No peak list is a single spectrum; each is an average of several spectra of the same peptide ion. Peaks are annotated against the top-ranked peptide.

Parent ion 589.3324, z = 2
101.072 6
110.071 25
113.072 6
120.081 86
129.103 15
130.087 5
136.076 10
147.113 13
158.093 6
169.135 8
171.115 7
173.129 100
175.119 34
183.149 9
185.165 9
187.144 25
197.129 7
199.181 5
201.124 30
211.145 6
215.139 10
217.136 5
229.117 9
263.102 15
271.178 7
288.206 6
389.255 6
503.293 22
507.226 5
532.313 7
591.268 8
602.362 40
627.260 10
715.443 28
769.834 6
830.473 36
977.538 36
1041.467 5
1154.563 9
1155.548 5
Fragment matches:
173.129: a(2)
120.081: F immonium
602.362: y(5)
977.538: y(8)
830.473: y(7)
175.119: y(1)
201.124: b(2)
715.443: y(6)
187.144: internal-TI-CO
503.293: y(4)
263.102: internal-FD
215.139: internal-TI
229.117: internal-DI
197.129: internal-TI-H2O
271.178: y(2)-NH3
288.206: y(2)
158.093: y(1)-NH3
389.255: y(3)
Proposed peptide: SLFDIVNTIR (confident, 99%)
Theoretical neutral mass: 1176.6503 Da; Intensity explained: 73%; Bond coverage: 8 of 9; Source protein: Protease 4 (sppA, P08395); Protein's organism: Escherichia coli; Order not fixed by the main ion series: S1-L2

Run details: The sample originates from Escherichia coli. Fragmentation type: HCD.